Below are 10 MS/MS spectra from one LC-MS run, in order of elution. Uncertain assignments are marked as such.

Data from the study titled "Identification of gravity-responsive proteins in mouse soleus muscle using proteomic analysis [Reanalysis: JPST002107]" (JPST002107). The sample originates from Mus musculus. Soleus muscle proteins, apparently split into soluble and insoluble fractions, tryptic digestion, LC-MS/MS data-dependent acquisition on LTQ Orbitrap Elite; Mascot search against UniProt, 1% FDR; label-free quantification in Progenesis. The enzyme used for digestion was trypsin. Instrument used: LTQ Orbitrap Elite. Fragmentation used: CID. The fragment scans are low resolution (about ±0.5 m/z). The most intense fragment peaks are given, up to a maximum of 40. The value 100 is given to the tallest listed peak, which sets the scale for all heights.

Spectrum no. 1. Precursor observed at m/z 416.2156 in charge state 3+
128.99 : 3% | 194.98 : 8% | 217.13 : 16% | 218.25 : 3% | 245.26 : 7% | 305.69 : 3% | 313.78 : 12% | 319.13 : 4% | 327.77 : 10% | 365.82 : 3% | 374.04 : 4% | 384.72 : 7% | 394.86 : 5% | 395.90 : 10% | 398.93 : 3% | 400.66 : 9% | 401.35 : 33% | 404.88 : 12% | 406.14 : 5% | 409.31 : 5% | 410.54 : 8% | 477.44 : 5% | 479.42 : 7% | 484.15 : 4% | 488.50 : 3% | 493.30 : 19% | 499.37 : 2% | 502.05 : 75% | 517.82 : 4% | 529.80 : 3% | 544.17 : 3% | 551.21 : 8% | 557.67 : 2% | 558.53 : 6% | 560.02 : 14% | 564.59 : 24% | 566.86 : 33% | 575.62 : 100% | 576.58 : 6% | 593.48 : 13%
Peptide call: PFGNTHNK[+57.0215]FK - 85%
Error: -0.4 ppm | Matched intensity: 48% | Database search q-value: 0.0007 | Organism: Mus musculus
Assignments: y(3) 479.42; y(4) 593.48; y(5)^2 365.82; y(8)^2 502.05; y(9)^2 575.62; b(2) 245.26; b(6)^2 327.77; b(7)^2 384.72; b(8)^2 477.44; a(2) 217.13

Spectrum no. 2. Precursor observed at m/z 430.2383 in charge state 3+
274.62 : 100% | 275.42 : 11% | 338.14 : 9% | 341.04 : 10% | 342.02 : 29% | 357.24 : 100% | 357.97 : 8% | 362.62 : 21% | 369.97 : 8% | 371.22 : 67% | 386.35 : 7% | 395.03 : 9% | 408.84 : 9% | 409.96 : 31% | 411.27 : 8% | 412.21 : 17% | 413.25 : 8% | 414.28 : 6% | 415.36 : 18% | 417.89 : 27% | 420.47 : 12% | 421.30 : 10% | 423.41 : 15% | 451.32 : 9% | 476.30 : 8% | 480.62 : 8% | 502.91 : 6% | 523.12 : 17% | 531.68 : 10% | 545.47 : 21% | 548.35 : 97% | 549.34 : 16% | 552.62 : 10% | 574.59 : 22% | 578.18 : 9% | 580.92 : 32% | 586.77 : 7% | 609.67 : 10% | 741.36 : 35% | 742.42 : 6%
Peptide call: AGAAEK[+57.0215]GVPLYR - 50% / AGAAE[+57.0215]KGVPLYR - 20%
Positional isomers that this scan does not fully resolve.
Assignments (top candidate): y(2) 338.14; y(3) 451.32; y(4) 548.35; y(4)^2 274.62; y(9)^2 545.47; y(10)^2 580.92; y(11)^2 609.67; b(8) 741.36; b(8)^2 371.22; b(10)^2 476.30; y(4) 13C 549.34; b(8) 13C 742.42

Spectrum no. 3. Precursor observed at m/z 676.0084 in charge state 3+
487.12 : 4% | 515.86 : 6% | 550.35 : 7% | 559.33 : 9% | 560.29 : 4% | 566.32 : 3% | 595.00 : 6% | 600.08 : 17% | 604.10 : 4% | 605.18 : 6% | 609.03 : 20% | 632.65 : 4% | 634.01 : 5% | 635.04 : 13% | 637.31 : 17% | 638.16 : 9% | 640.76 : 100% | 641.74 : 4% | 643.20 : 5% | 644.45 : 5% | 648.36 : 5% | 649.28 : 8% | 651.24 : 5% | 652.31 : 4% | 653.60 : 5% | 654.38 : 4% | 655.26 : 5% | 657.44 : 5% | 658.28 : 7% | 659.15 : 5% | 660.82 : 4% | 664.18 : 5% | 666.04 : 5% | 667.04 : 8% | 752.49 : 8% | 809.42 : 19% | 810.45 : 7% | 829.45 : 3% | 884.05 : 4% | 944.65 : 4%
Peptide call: HGNRGEPGPAGSVGPVGAVGPR selected as M+1 - 15% / HGN[+0.9840]RGEPGPAGSVGPVGAVGPR - 10%
Assignments (top candidate): y(7) 655.26; y(9) 809.42; y(21)^2 944.65; b(6) 651.24; b(11)^2 515.86; b(12)^2 559.33; b(13)^2 609.03; b(14)^2 or y(7)-H2O 637.31; y(8) or y(17)^2 752.49; y(9) 13C 810.45

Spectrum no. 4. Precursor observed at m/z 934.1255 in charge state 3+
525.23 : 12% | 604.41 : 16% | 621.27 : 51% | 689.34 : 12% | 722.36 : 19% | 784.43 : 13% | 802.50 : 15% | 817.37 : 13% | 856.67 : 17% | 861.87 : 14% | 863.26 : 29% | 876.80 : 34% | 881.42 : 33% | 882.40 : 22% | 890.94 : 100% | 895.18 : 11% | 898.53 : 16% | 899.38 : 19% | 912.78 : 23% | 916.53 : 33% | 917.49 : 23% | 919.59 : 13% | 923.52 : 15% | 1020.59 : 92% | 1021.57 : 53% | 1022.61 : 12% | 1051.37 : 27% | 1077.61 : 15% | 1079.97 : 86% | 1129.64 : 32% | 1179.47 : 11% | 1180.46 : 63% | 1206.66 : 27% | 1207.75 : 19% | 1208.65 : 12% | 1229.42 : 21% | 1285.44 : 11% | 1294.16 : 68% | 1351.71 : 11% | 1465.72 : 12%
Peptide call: GVEVTVGHEQEEGGK[+58.0055]WPYAGTAEAIK - 30%
Assignments: y(7) 689.34; y(9) 923.52; y(10) 1020.59; y(11) 1206.66; y(19)^2 1079.97; b(13) 1351.71; b(16)^2 890.94; y(10) 13C 1021.57; y(11) 13C 1207.75

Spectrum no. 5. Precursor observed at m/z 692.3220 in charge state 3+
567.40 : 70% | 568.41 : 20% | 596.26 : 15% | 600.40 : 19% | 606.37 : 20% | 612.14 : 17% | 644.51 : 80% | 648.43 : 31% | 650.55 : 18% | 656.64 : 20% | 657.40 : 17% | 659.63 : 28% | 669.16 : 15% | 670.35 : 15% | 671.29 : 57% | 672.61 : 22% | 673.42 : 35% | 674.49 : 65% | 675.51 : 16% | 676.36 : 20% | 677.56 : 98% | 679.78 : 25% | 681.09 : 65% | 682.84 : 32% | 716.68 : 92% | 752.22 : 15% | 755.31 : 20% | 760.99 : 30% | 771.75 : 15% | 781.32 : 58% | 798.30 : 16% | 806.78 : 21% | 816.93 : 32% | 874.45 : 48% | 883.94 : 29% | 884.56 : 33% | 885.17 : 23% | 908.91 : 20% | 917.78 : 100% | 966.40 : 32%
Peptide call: unknown

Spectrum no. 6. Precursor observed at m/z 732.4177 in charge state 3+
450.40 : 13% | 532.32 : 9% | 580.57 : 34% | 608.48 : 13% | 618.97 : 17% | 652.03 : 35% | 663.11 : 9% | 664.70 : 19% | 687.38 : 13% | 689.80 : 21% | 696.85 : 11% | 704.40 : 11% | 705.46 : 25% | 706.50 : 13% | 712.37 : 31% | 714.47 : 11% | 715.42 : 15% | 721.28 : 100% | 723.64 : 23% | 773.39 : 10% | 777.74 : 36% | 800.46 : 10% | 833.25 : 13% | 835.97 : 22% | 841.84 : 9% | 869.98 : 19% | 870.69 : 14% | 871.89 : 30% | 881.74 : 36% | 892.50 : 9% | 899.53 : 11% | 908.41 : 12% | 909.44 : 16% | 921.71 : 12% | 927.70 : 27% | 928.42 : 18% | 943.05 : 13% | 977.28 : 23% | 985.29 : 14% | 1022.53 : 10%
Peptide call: ELVDGKLILTLTH[+57.0215]GSVVSTR - 35%
Assignments: y(7) 705.46; y(8) 899.53; y(8)^2 450.40; y(12)^2 664.70; y(13)^2 721.28; y(14)^2 777.74; y(15)^2 841.84; y(16)^2 869.98; y(16)^3 580.57; y(17)^2 927.70; y(17)^3 618.97; y(18)^2 977.28; y(18)^3 652.03; y(7)-H2O 687.38; y(7) 13C 706.50

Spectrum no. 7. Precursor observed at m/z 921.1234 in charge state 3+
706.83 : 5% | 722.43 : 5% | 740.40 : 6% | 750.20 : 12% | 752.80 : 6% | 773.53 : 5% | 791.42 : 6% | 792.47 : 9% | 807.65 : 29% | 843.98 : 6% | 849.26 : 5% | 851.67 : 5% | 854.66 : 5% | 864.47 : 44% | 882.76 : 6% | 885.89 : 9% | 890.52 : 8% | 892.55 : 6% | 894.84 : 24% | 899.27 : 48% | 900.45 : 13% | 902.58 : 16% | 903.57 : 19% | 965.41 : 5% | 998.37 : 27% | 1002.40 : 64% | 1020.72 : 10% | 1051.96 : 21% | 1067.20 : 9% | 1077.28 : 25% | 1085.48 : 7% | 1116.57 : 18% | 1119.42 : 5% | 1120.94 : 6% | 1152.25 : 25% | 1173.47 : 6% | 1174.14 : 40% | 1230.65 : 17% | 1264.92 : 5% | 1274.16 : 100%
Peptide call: TLSLDEVYLIDSGAQ[+0.9840]YKDGTTDVTR - 70%
Assignments: y(13)^2 706.83; y(14)^2 750.20; y(18)^2 1002.40; y(19)^2 1051.96; y(20)^2 1116.57; y(21)^2 1174.14; y(22)^2 1230.65; y(23)^2 1274.16; b(16)^2 885.89; b(7)-H2O 740.40; b(8)-H2O 903.57; b(20)-H2O^2 1077.28; y(8) or y(16)^2 864.47

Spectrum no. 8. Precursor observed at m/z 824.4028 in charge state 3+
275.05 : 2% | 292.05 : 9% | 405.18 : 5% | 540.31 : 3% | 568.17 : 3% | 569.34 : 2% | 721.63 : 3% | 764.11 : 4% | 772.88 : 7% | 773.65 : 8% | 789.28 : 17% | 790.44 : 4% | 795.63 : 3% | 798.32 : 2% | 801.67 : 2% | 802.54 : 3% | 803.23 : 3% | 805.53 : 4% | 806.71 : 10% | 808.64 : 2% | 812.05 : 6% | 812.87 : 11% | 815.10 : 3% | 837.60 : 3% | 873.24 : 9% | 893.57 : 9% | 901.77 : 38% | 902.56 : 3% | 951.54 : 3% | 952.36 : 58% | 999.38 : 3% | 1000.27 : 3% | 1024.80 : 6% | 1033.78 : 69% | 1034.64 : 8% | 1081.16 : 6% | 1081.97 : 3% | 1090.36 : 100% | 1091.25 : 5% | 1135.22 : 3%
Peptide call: YQLYTGAEPTTSEFTVLMHGPK selected as M+1 - 85%
Matched intensity: 69% | Organism: Mus musculus
Assignments: y(14)^2 772.88; y(15)^2 837.60; y(16)^2 873.24; y(17)^2 901.77; y(18)^2 952.36; y(19)^2 1033.78; y(20)^2 1090.36; b(2) 292.05; b(3) 405.18; b(4) 568.17; b(17)^2 951.54; b(2)-NH3 275.05; a(4) 540.31

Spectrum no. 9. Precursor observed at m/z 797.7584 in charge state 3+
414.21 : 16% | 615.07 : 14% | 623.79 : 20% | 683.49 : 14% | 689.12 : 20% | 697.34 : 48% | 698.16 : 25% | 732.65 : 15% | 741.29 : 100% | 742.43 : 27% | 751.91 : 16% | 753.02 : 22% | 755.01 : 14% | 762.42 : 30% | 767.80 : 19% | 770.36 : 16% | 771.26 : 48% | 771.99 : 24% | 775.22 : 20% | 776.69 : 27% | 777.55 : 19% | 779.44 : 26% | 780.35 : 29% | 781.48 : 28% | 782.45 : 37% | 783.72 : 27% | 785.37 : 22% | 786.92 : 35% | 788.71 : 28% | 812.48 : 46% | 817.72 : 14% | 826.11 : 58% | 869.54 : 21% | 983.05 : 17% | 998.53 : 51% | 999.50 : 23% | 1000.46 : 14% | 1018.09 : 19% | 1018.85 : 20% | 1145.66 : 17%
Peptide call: ESK[+57.0215]KEDLVFIFWAPESAPLK - 10% / ESKK[+57.0215]EDLVFIFWAPESAPLK - 10% / [+57.0215]-ESKKEDLVFIFWAPESAPLK - 5%
Positional isomers that this scan does not fully resolve.
Assignments (top candidate): y(7) 741.29; y(8) 812.48; y(9) 998.53; y(10) 1145.66; y(13)^2 753.02; y(19)^3 755.01; b(10)^2 623.79; b(11)^2 697.34; b(13)^2 826.11; b(17)^2 1018.09; b(7)-H2O 869.54; b(10)-H2O^2 615.07; y(7) 13C 742.43; y(9) 13C 999.50

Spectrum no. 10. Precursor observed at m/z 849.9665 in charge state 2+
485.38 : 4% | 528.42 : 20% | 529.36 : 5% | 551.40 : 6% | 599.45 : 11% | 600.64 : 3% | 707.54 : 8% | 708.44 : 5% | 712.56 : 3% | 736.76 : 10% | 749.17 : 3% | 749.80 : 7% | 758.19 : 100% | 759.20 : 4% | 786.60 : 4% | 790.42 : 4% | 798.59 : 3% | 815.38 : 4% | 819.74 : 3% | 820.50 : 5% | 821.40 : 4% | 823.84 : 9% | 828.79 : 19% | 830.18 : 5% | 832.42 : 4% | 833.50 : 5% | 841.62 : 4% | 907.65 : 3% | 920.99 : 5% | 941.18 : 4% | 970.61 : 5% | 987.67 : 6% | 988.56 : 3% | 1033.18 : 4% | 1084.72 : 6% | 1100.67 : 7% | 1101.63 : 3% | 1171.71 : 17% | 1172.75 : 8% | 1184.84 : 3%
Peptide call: ALPFWNEEIAPK[+43.0058]IK - 70% / ALPFWNEEIAPKIK[+43.0058] - 20%
Positional isomers that this scan does not fully resolve.
Organism: Mus musculus
Assignments (top candidate): y(4) 528.42; y(5) 599.45; y(6) 712.56; y(9) 1084.72; y(12)^2 758.19; b(8) 987.67; b(9) 1100.67; b(10) 1171.71; y(4) 13C 529.36; y(5) 13C 600.64; b(8) 13C 988.56; b(9) 13C 1101.63; b(10) 13C 1172.75